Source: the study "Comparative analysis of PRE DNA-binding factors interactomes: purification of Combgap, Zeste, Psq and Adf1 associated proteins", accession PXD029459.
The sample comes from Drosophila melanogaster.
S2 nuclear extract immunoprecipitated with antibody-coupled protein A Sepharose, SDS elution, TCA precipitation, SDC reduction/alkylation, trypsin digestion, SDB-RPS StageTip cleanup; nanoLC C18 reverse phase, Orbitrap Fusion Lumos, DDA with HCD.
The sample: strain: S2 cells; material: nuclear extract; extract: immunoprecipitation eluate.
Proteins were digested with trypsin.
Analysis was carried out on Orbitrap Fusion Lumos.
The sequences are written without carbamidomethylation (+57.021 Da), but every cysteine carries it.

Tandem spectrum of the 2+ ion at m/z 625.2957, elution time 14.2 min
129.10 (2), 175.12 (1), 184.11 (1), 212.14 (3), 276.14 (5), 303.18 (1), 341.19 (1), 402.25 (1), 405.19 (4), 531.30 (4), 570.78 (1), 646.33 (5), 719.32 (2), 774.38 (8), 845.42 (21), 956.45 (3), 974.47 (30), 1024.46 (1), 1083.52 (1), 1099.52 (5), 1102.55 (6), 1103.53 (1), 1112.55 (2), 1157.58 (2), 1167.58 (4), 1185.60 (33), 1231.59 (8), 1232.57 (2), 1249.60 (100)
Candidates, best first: {"M[+15.9949]KEAQDEVQR": "99%"}
Calculated monoisotopic mass: 1248.5769 Da
Intensity explained: 75%
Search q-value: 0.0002
Measured neutral mass: 1248.577 Da
Order not fixed by the main ion series: none
Explained peaks: y1 at 175.12, y2 at 303.18, y3 at 402.25, y4 at 531.30, y5 at 646.33, y6 at 774.38, y7 at 845.42, y8 at 974.47, y9 at 1102.55, b2 at 276.14, b3 at 405.19, b6 at 719.32, y8-H2O at 956.45, b2-CH4SO at 212.14, b3-CH4SO at 341.19, precursor at 1249.60